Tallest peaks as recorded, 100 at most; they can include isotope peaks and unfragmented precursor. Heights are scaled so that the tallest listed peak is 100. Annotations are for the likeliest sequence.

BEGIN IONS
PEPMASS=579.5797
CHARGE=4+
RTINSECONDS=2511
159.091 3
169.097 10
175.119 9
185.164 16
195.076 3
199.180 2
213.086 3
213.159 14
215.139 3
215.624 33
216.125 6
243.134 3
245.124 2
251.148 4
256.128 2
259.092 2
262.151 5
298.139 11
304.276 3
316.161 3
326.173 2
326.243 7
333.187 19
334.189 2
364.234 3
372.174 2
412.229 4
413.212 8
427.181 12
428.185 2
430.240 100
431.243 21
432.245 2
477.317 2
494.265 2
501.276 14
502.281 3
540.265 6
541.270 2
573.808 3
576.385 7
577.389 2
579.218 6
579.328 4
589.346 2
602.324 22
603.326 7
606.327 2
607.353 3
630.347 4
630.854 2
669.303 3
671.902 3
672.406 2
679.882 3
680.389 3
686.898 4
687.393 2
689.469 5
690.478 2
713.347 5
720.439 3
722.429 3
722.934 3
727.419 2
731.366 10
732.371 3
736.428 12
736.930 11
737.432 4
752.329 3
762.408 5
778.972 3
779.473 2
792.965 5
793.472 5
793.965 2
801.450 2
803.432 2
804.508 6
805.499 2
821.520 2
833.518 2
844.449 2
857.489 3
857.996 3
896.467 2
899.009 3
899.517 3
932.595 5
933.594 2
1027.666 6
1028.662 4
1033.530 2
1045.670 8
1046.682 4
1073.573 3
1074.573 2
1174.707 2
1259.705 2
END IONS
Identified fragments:
- y_4, 430.24
- y_4^2, 215.62
- y_6, 602.32
- y_4 isotope, 431.24
- y_3, 333.19
- a_2, 185.16
- b_2, 213.16
- y_5, 501.28
- b_13^2, 736.43
- int(PAEE), 427.18
- int(PAE), 298.14
- b_13^2 isotope, 736.93
- int(PA), 169.10
- y_7, 731.37
- y_1, 175.12
- y_4-NH3, 413.21
- b_9, 1045.67
- b_3, 326.24
- b_5, 576.39
- y_6 isotope, 603.33
- y_4^2 isotope, 216.13
- int(PAEEL), 540.27
- b_9-H2O, 1027.67
- b_6, 689.47
- y_2, 262.15
- b_8, 932.60
- b_14^2 isotope, 793.47
- b_14^2, 792.97
- b_9-H2O isotope, 1028.66
- b_9 isotope, 1046.68
- b_13^2 2nd isotope, 737.43
- y_4-H2O, 412.23
- int(LH), 251.15
- int(LLH), 364.23
- y_5 isotope, 502.28
- int(PAEELE), 669.30
- b_12^2, 671.90
- b_16-H2O^2 isotope, 899.52
- b_15^2 isotope, 858.00
- y_7 isotope, 732.37
- b_16-H2O^2, 899.01
- int(EL-CO), 215.14
- int(EL), 243.13
- y_3-NH3, 316.16
- b_15^2, 857.49
- b_6 isotope, 690.48
- int(EE), 259.09
- b_12^2 isotope, 672.41
- y_2-NH3, 245.12
- y_3 isotope, 334.19
- int(PAS), 256.13
- b_8 isotope, 933.59
- int(LLLH), 477.32
- y_4 2nd isotope, 432.25
- int(PAEE) isotope, 428.19
- y_8, 844.45
- int(PAEEL) isotope, 541.27
- int(EEL), 372.17
- b_5 isotope, 577.39
- b_13-H2O^2, 727.42
Hits:
1. VLLLHLDKLPAEELETAPASR [0.99]
Formula: C104H175N27O32; Calculated mass: 2314.2896 Da; Mass error: +0.0 ppm; Matched intensity: 81%; Bond coverage: 15 of 20; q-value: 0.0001; Observed mass: 2314.290 Da; Residues the ladder does not order: V1-L2, L4-H5, D7-K8, P10-E12

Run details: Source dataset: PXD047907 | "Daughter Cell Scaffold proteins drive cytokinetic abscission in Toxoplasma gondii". Material from Toxoplasma gondii GT1 was analysed. Tachyzoite lysates immunoprecipitated with anti-HA (Protein A beads); inputs urea/trypsin digested, IPs digested with iST kit (Trypsin/LysC); nanoLC C18 90 min gradient on Q Exactive HF, DDA top20 HCD. The digestion used trypsin.